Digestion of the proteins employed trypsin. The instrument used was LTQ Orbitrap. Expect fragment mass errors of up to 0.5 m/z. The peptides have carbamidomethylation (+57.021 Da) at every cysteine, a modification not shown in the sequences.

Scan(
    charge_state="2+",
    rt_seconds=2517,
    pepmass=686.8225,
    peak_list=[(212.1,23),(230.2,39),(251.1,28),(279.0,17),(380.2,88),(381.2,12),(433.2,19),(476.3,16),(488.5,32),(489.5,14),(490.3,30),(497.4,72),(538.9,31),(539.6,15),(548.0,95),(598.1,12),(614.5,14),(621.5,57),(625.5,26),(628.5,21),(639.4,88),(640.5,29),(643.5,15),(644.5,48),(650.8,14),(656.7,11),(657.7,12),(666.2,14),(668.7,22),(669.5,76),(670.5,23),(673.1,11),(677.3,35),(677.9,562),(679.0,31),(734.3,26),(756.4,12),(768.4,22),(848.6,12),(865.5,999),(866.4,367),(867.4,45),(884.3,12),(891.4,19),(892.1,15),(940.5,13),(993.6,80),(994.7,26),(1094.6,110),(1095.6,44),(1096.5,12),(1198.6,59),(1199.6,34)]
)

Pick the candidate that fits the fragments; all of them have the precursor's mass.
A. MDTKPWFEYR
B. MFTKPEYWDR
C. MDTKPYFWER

MFTKPEYWDR, option B. b and y ions with a match: 5 for A, 14 for B and 4 for C.

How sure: very strong, 99%
Annotation:
865.5	y6
677.9	p-H2O²⁺
866.4	y6 isotope
1094.6	y8
548.0	y8²⁺
380.2	b3
639.4	y4
993.6	y7
497.4	y7²⁺
1198.6	b9
1095.6	y8 isotope
1199.6	b9 isotope
488.5	y7-H2O²⁺
538.9	y8-H2O²⁺
490.3	b4-H2O
640.5	y4 isotope
251.1	a2
734.3	b6
994.7	y7 isotope
768.4	y5
381.2	b3 isotope